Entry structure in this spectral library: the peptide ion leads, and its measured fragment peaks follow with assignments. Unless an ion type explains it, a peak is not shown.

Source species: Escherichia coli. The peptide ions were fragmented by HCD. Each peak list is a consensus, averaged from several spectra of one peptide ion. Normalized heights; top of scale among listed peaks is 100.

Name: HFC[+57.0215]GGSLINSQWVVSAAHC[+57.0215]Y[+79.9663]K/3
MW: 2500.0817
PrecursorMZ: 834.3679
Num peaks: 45
216.098 10 int SQ
228.135 10 int IN
257.140 32 a2
258.160 11 int WV-CO
285.135 44 b2
286.155 8 int WV
312.130 5 int NSQ-H2O
330.141 9 int NSQ
357.213 6 int VVSA
371.160 4 b7-H2O++
390.142 11 y2
436.708 11 b8++
445.164 4 b3
458.673 10 y7++
493.730 6 b9++
508.208 11 y8++
528.241 8 b10-H2O++
537.246 15 b10++
550.173 41 y3
628.231 10 b6-H2O
646.240 21 b6
650.782 5 y10++
687.232 50 y4
694.314 21 b12++
731.330 11 a7
741.314 22 b7-H2O
758.269 32 y5
759.328 67 b7
829.305 25 y6
844.410 4 a8
872.409 70 b8
916.339 87 y7
986.453 25 b9
997.396 8 y8-H2O
1015.408 100 y8
1055.472 8 b10-H2O
1073.485 12 b10
1114.475 60 y9
1183.532 19 b11-H2O
1201.543 56 b11
1300.555 35 y10
1387.624 12 b12
1411.586 8 y11-NH3
1515.646 6 y12
1629.683 7 y13
Confidence: very strong

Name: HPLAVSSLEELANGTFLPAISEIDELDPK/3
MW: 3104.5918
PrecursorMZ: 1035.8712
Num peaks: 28
102.055 6 imm. E
110.071 38 imm. H
120.081 15 imm. F
129.102 19 y1-H2O
130.087 10 y1-NH3
141.102 4 int PA-CO
147.113 29 y1
169.097 8 int PA
226.155 13 y2-H2O
235.119 50 b2
244.166 100 y2
245.077 6 int DE
330.193 39 b3-H2O
348.203 5 b3
359.193 5 y3
381.250 5 int PLAV
401.229 3 b4-H2O
419.241 6 b4
518.309 5 b5
601.320 4 y5
674.362 4 b7-H2O
716.349 3 y6
787.448 4 b8-H2O
805.454 6 b8
916.491 4 b9-H2O
934.492 7 b9
1063.545 9 b10
1344.688 5 b13-NH3
Confidence: very strong